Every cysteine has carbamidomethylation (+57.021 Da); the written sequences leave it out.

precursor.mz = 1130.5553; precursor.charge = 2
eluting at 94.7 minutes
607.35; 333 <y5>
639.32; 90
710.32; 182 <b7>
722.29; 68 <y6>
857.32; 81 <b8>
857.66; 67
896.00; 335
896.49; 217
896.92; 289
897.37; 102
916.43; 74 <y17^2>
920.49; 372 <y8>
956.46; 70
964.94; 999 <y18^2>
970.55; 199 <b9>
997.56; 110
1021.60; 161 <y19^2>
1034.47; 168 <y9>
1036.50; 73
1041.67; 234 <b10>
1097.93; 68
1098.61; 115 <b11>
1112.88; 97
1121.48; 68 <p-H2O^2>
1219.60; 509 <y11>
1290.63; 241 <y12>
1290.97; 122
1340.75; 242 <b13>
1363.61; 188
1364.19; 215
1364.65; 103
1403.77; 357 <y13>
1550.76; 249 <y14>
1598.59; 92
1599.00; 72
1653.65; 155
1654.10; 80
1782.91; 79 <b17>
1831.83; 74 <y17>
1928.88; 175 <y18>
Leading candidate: AFLPGSHFLAGQNPTDEFVGR
Conf.: confident
Other contenders: none in contention
Mods: none
Elemental formula: C103H150N28O30
Precursor error: -5.0 ppm
Share of listed intensity explained: 66%
Bond coverage: 13 of 20
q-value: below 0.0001
Protein match: S1 motif domain-containing protein (AB1Y20_011574, A0AB34IJT1)
Measured neutral mass: 2259.096 Da
Order not fixed by the main ion series: A1-F2, G5-H7, P14-T15, F18-R21

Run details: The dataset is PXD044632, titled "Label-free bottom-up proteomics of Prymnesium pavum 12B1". Source species: Prymnesium parvum. Experimental condition: strain: 12B1; material: lyophilized cell pellet; extract: tryptic peptides (urea/SDS lysate). The proteins were cleaved with trypsin. MS/MS on Orbitrap Fusion, fragmentation by CID. Fragments were measured at unit resolution, so match them within 0.5 m/z.